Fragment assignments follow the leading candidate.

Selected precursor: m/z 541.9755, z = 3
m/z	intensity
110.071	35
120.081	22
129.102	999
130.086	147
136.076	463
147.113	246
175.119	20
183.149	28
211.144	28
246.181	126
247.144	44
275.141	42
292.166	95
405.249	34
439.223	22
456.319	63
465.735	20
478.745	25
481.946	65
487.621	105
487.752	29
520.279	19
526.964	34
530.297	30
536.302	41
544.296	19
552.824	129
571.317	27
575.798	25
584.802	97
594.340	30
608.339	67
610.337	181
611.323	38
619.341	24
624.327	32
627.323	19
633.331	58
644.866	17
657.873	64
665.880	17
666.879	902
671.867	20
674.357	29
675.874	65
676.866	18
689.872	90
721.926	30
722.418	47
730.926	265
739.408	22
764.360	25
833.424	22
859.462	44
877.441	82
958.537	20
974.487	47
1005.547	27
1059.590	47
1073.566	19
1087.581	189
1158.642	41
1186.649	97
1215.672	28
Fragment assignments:
129.102  y1-H2O+
666.879  y11++
136.076  imm. Y
730.926  y12++
147.113  y1+
610.337  y10++
130.086  y1-NH3+
552.824  y9++
246.181  y2+
487.621  y12+++
584.802  b9++
292.166  b2+
689.872  b11++
657.873  y11-H2O++
456.319  y4+
633.331  b10++
722.418  y12-NH3++
275.141  b2-NH3+
536.302  precursor-NH3+++
405.249  b3+
624.327  b10-H2O++
721.926  y12-H2O++
183.149  int(PL-CO)
211.144  int(PL)
575.798  b9-H2O++
619.341  b5+
739.408  b12++
520.279  b4+
Candidate peptides:
* YKLDVERYTPLVK	99%
Chemical formula: C76H122N18O21 | Calculated monoisotopic mass: 1622.9032 Da | Precursor error: +0.9 ppm | Intensity explained: 76% | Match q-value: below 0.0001 | Protein: Efflux transporter, RND family, MFP subunit (Amuc_2041, B2UP80) | Location: 124-136 | Protein's organism: Akkermansia muciniphila | Order taken from the database: E6-T9

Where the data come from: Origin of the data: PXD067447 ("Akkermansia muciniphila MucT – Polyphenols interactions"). Sample: Akkermansia muciniphila ATCC BAA-835. Conditions of this sample: strain: MucT (ATCC BAA-835); material: cells; medium: basal medium; treatment: vehicle control; time: 12 h. Digestion enzyme: trypsin. The spectra come from Orbitrap Exploris 480, and fragmentation was by HCD.